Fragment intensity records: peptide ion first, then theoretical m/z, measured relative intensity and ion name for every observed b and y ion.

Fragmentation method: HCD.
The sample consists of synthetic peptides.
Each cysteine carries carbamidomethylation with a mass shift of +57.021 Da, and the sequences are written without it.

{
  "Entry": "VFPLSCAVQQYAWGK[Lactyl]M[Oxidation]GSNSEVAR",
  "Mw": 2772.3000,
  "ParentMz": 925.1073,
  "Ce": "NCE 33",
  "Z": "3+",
  "peaks": [[175.119, 34, "y(1)"], [246.156, 26, "y(2)"], [247.144, 17, "b(2)"], [344.197, 9, "b(3)"], [345.224, 16, "y(3)"], [457.281, 3, "b(4)"], [474.267, 7, "y(4)"], [483.719, 4, "y(9)++"], [561.299, 16, "y(5)"], [583.777, 14, "y(10)++"], [675.342, 19, "y(6)"], [705.328, 15, "y(12)++"], [762.374, 16, "y(7)"], [819.396, 100, "y(8)"], [886.407, 4, "y(15)++"], [966.431, 55, "y(9)"], [977.963, 4, "b(16)++"], [1166.547, 15, "y(10)"], [1223.568, 65, "y(11)"], [1409.648, 28, "y(12)"], [1480.685, 18, "y(13)"]]
}

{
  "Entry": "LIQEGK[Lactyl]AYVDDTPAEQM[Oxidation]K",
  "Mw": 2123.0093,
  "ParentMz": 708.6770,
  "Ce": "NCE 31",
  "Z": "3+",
  "peaks": [[147.113, 36, "y(1)"], [227.175, 14, "b(2)"], [294.148, 22, "y(2)"], [355.234, 13, "b(3)"], [360.173, 63, "y(6)++"], [371.211, 36, "b(6)++"], [406.729, 11, "b(7)++"], [410.697, 13, "y(7)++"], [422.207, 22, "y(3)"], [468.211, 2, "y(8)++"], [484.277, 5, "b(4)"], [488.261, 16, "b(8)++"], [525.724, 3, "y(9)++"], [537.795, 4, "b(9)++"], [541.298, 6, "b(5)"], [551.249, 22, "y(4)"], [595.309, 37, "b(10)++"], [622.286, 37, "y(5)"], [656.790, 1, "y(11)++"], [692.308, 18, "y(12)++"], [703.346, 1, "b(12)++"], [719.339, 100, "y(6)"], [741.414, 20, "b(6)"], [792.367, 9, "y(13)++"], [812.451, 36, "b(7)"], [820.387, 11, "y(7)"], [935.414, 10, "y(8)"], [975.515, 11, "b(8)"], [989.459, 4, "b(17)++"], [1050.441, 30, "y(9)"], [1149.509, 5, "y(10)"], [1189.610, 5, "b(10)"]]
}

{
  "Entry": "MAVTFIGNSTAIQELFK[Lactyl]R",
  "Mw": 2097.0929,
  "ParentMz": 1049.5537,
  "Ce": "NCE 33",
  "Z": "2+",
  "peaks": [[175.119, 12, "y(1)"], [203.085, 26, "b(2)"], [302.153, 12, "b(3)"], [375.235, 8, "y(2)"], [403.201, 9, "b(4)"], [522.303, 10, "y(3)"], [550.269, 8, "b(5)"], [589.332, 1, "y(9)++"], [635.388, 13, "y(4)"], [663.353, 3, "b(6)"], [720.375, 1, "b(7)"], [764.430, 10, "y(5)"], [834.418, 1, "b(8)"], [892.489, 25, "y(6)"], [921.450, 1, "b(9)"], [1005.573, 16, "y(7)"], [1076.610, 18, "y(8)"], [1177.658, 21, "y(9)"], [1264.690, 22, "y(10)"], [1378.733, 21, "y(11)"], [1435.754, 100, "y(12)"], [1548.838, 35, "y(13)"], [1695.906, 14, "y(14)"], [1796.954, 6, "y(15)"]]
}